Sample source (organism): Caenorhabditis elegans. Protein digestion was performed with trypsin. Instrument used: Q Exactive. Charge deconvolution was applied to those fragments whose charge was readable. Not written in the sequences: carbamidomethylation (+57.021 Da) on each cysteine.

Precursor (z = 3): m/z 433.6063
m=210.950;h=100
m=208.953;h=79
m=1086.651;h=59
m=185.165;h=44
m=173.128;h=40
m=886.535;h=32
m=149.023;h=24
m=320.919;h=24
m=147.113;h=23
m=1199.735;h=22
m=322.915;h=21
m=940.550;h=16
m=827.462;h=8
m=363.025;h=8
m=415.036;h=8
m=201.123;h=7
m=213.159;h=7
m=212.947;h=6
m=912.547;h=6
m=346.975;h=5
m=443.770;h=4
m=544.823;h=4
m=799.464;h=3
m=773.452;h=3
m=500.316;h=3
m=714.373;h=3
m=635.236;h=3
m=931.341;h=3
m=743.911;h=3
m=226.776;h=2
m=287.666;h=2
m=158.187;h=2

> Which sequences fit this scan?
VLSILDRELLK (probable)

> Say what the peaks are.
147.113 y1, 185.165 a2, 213.159 b2, 443.770 y7++, 500.316 y8++, 773.452 y6, 886.535 y7, 1086.651 y9, 1199.735 y10